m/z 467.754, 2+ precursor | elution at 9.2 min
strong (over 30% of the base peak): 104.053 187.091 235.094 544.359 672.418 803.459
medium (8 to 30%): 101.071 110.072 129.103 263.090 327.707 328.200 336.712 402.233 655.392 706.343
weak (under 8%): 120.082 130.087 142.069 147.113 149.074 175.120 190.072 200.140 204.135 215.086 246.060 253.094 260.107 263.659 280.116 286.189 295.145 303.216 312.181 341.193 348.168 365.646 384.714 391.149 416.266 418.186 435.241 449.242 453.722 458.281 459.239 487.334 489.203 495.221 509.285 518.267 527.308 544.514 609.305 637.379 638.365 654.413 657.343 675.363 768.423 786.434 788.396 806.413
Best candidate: MMQGALRK
Chance of being right: 99%
Formula: C38H71N13O10S2
Intensity explained: 70%
Bonds covered: 6 of 7
From protein: DUF302 domain-containing protein (DVU_0276, Q72FD8)
Protein's organism: Nitratidesulfovibrio vulgaris
Residues whose order the peaks leave open: A5-L6
Marked peaks:
  672.418 y6+
  544.359 y5+
  235.094 a2+
  104.053 M immonium
  803.459 y7+
  328.200 y6-NH3++
  402.233 y7++
  655.392 y6-NH3+
  129.103 y1-H2O+
  101.071 Q immonium
  263.090 b2+
  336.712 y6++
  260.107 int(MQ)
  487.334 y4+
  147.113 y1+
  391.149 b3+
  459.239 p-NH3++
  786.434 y7-NH3+
  303.216 y2+
  788.396 b7+
  130.087 y1-NH3+
  286.189 y2-NH3+

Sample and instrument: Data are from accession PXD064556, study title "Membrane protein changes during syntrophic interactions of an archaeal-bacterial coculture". The study's record names Nitratidesulfovibrio vulgaris str. Hildenborough and Methanococcus maripaludis S2. Sample details: material: whole cells; medium: CCMA medium, anaerobic, 37 °C; time: stationary phase. The digesting enzyme was trypsin. The peptide ions were fragmented by HCD; the mass spectrometer was Orbitrap Exploris 480.